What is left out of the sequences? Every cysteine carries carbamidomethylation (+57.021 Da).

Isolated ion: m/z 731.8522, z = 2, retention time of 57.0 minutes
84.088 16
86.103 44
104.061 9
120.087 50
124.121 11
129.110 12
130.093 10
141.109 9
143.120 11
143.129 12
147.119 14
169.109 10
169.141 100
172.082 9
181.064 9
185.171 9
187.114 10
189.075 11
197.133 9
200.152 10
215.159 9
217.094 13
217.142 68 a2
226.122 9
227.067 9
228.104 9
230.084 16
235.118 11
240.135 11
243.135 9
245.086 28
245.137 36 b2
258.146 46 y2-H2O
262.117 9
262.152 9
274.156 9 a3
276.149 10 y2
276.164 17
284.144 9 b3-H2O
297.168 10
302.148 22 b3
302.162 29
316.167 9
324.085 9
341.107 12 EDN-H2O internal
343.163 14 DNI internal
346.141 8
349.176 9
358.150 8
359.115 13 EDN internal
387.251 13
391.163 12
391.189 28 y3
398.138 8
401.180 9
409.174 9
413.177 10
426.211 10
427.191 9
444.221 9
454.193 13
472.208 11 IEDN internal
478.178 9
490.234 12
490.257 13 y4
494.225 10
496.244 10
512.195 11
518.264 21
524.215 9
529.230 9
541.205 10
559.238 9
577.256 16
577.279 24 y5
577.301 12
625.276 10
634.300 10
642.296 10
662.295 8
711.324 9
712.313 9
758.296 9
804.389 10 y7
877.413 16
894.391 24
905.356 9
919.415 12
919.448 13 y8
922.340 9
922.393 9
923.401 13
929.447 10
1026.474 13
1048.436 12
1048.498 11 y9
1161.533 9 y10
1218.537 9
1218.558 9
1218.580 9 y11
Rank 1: LMGIEDNISVDEK
Estimated probability: 0.99
Elemental formula: C61H103N15O24S; Share of listed intensity explained: 26%; Bond coverage: 9 of 12; Protein's organism: Helicobacter pylori; Neutral mass: 1461.690 Da

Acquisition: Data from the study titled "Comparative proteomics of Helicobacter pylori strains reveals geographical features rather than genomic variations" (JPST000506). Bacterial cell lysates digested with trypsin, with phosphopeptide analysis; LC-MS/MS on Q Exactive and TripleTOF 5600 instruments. Proteins were digested with trypsin.